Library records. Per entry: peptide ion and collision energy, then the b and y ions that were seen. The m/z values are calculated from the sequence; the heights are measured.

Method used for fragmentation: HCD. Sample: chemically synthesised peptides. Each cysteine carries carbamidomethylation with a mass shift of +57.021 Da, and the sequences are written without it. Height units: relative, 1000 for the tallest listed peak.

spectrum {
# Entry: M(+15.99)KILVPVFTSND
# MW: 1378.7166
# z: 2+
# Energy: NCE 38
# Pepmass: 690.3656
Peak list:
134.045:190 y1
248.088:580 y2
276.138:710 b2
335.120:250 y3
349.717:220 b6++
389.222:620 b3
436.167:120 y4
502.306:340 b4
583.236:120 y5
601.374:1000 b5
698.427:150 b6
779.357:230 y7
797.495:710 b7
944.564:140 b8
}

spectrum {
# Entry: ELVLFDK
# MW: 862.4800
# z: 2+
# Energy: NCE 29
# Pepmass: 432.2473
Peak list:
147.113:220 y1
243.134:150 b2
261.650:20 y4++
262.140:620 y2
311.184:70 y5++
409.208:940 y3
522.292:1000 y4
621.361:590 y5
734.445:40 y6
}

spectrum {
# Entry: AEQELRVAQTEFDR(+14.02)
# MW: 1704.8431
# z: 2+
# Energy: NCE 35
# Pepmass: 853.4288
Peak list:
189.135:1000 y1
201.087:90 b2
451.230:220 y3
458.188:190 b4
624.838:400 y10++
681.320:80 y5
727.373:80 b6
753.389:510 y12++
880.416:330 y7
979.484:230 y8
1126.585:80 b10
1255.628:330 b11
1517.723:770 b13
}

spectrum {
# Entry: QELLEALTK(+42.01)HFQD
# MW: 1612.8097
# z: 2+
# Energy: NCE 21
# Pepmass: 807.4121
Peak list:
258.108:210 b2
262.103:180 y2
371.193:270 b3
409.172:140 y3
484.277:210 b4
546.231:280 y4
613.319:210 b5
622.320:130 y10++
676.864:150 b11++
678.862:60 y11++
684.356:300 b6
716.336:250 y5
740.893:1000 b12++
797.440:330 b7
817.384:810 y6
898.488:50 b8
930.468:460 y7
1001.505:680 y8
1130.548:550 y9
1205.652:120 b10
1243.632:330 y10
1352.721:170 b11
1356.716:290 y11
}

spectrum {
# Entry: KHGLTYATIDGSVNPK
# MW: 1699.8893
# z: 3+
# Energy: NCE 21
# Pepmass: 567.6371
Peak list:
244.166:60 y2
266.161:10 b2
350.692:30 b6++
358.208:40 y3
358.682:40 y7++
386.211:120 b7++
415.224:170 y8++
436.267:10 b4
436.735:340 b8++
457.277:40 y4
465.748:80 y9++
493.277:320 b9++
501.267:10 y10++
537.314:20 b5
544.309:70 y5
550.790:400 b10++
579.301:50 b11++
601.330:410 y6
622.817:30 b12++
672.351:20 b13++
700.378:40 b6
716.357:1000 y7
729.373:30 b14++
771.415:160 b7
777.899:30 b15++
786.904:40 y15++
829.441:220 y8
872.462:260 b8
930.489:100 y9
985.547:40 b9
1001.526:10 y10
}

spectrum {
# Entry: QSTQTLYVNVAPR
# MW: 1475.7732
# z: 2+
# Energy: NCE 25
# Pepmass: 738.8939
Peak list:
175.119:31 y1
216.098:203 b2
272.172:391 y2
317.146:125 b3
343.209:484 y3
442.277:94 y4
445.204:78 b4
546.252:47 b5
556.320:484 y5
580.825:16 y10++
631.349:47 y11++
655.389:516 y6
659.336:62 b6
818.452:1000 y7
822.399:16 b7
921.468:31 b8
931.536:453 y8
1032.584:422 y9
1134.579:31 b10
1160.642:156 y10
1205.616:16 b11
1261.690:156 y11
1348.722:31 y12
}

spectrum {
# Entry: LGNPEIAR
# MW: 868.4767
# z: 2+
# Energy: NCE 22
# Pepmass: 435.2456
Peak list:
171.113:160 b2
175.119:20 y1
246.156:40 y2
285.156:370 b3
293.171:300 y5++
350.193:350 y6++
359.240:50 y3
488.283:60 y4
585.336:1000 y5
699.378:130 y6
756.400:270 y7
}

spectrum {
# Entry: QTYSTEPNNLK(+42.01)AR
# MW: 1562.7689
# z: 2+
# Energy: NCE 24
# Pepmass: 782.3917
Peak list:
175.119:30 y1
230.114:100 b2
246.156:50 y2
393.177:50 b3
416.262:70 y3
427.746:70 y7++
480.209:40 b4
492.267:10 y8++
529.346:30 y4
542.791:10 y9++
581.257:20 b5
586.307:20 y10++
643.389:20 y5
667.839:70 y11++
710.299:80 b6
718.362:20 y12++
757.432:20 y6
854.484:1000 y7
983.527:190 y8
1084.575:150 y9
1171.607:190 y10
1334.670:150 y11
}

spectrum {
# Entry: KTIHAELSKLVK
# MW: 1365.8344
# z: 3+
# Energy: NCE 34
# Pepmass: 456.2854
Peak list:
147.113:755 y1
230.150:38 b2
240.650:283 b4++
246.181:377 y2
276.169:76 b5++
287.700:38 y5++
340.690:132 b6++
343.234:57 b3
344.242:76 y6++
359.265:208 y3
397.232:38 b7++
440.748:57 b8++
444.282:94 y8++
480.293:283 b4
487.360:113 y4
504.795:94 b9++
512.811:1000 y9++
551.330:76 b5
561.338:113 b10++
569.353:132 y10++
574.392:377 y5
610.872:94 b11++
619.877:377 y11++
680.373:94 b6
687.476:302 y6
793.457:76 b7
816.519:245 y7
880.489:151 b8
887.556:359 y8
1008.584:38 b9
1024.615:94 y9
}

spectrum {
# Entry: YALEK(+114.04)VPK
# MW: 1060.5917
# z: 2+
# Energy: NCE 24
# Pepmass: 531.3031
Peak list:
147.113:40 y1
235.108:800 b2
244.166:460 y2
343.234:110 y3
348.192:140 b3
414.253:510 y6++
449.771:100 y7++
477.234:70 b4
585.372:310 y4
714.414:510 y5
719.372:70 b5
818.441:270 b6
827.499:1000 y6
898.536:270 y7
915.493:20 b7
}

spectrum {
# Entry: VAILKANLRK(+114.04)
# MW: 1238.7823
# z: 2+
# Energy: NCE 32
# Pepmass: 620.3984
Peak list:
171.113:250 b2
261.156:40 y1
284.197:480 b3
397.281:50 b4
417.257:50 y2
422.262:210 y6++
478.804:270 y7++
490.324:10 b9++
530.341:50 y3
535.346:200 y8++
570.864:190 y9++
596.413:40 b6
644.384:230 y4
715.421:1000 y5
843.516:940 y6
956.600:570 y7
979.641:20 b9
1069.684:140 y8
1140.721:10 y9
}

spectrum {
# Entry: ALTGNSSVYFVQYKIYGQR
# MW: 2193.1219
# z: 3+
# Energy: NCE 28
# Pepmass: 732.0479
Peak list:
175.119:70 y1
185.128:330 b2
286.176:100 b3
303.178:20 y2
343.198:20 b4
360.199:80 y3
382.724:20 y6++
523.262:160 y4
528.285:30 y8++
544.273:30 b6
577.819:50 y9++
636.346:140 y5
651.354:90 y10++
732.885:1000 y11++
764.441:130 y6
782.420:200 y12++
825.936:230 y13++
869.452:270 y14++
893.436:30 b9
917.972:70 b16++
926.473:150 y15++
927.505:220 y7
946.483:120 b17++
954.984:270 y16++
1005.508:430 y17++
1010.512:20 b18++
1055.563:160 y8
1154.632:120 y9
1301.700:80 y10
1464.763:100 y11
}

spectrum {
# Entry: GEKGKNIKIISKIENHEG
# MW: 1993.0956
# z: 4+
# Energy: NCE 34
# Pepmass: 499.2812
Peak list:
187.071:1000 b2
205.082:140 y2
342.141:220 y3
428.256:390 b8++
456.184:190 y4
457.222:160 y8++
484.798:320 b9++
498.947:130 y13+++
500.283:160 b5
513.764:310 y9++
541.340:330 b10++
560.653:180 y15+++
570.306:260 y10++
585.226:540 y5
597.348:440 b16+++
603.351:280 y16+++
634.354:220 y11++
648.904:300 b12++
698.310:340 y6
727.410:190 b7
826.405:120 y7
913.437:240 y8
1026.521:120 y9
}

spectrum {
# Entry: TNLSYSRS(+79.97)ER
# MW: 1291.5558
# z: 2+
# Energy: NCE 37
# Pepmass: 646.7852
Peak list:
175.119:470 y1
216.098:1000 b2
304.162:230 y2
329.182:140 b3
416.214:40 b4
482.698:30 y7++
822.410:50 b7
964.388:40 y7
1077.472:30 y8
}